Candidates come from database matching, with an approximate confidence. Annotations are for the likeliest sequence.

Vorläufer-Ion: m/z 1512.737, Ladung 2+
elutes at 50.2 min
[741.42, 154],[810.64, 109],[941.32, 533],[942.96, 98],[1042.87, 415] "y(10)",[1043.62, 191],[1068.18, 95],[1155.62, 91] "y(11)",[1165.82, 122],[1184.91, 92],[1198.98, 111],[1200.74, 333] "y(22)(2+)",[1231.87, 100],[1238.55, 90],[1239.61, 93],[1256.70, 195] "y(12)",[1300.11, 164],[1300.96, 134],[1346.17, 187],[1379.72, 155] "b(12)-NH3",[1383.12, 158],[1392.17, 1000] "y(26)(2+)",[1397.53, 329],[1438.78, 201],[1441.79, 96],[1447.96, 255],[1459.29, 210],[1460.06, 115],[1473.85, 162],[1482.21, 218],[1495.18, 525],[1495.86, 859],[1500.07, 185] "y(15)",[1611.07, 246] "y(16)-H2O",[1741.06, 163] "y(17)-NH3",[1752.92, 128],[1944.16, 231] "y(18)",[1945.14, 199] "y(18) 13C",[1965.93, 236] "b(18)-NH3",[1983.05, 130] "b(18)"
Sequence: QNPGEVC(cam)PAKWEEGGETLTPSLDLVGKI [90%]
Chemical formula: C132H210N34O45S
Monoisotopic mass: 3023.4910 Da
Order taken from the database: Q1-N2, P3-V6, C7-K10, W11-E13, G14-E16, T19-I28

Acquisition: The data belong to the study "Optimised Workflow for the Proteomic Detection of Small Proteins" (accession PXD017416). The sample was sourced from Bacillus subtilis subsp. subtilis str. 168. The sample: strain: 168 trp+; material: cells (intracellular proteins); extract: Arg-C digest; method: LTQ Orbitrap Elite, CID. Peptides were fragmented with CID. The fragment scans are low resolution (about ±0.5 m/z).